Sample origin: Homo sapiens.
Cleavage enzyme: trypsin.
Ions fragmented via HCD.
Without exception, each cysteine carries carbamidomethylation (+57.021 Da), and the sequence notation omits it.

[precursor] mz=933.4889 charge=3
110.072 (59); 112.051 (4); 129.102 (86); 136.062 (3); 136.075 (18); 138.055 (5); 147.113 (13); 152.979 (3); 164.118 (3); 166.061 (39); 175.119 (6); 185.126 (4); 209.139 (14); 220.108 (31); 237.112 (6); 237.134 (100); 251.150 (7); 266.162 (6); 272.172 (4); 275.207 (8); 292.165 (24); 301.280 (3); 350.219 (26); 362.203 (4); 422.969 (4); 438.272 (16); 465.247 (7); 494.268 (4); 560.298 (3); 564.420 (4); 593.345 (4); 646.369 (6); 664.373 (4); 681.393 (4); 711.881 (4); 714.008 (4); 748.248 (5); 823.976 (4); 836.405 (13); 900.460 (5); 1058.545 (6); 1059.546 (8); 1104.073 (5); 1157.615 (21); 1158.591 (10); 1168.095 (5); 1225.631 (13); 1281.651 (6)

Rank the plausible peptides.
VHLDKAQQNNVEHKVETFSGVYKK (confidence 99%)

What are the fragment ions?
y1 147.113; y2 275.207; y3 438.272; y6 681.393; y9 1058.545; y10 1157.615; y12^2+ 711.881; y22^2+ 1281.651; b2 237.134; b3 350.219; b4 465.247; b5 593.345; b6 664.373; b18^2+ 1059.546; y1-H2O 129.102; y20-H2O^2+ 1158.591; b6-H2O 646.369; a2 209.139; HL internal 251.150; HK internal 266.162; YK internal 292.165; HLDK internal 494.268; imm. H 110.072; imm. Y 136.075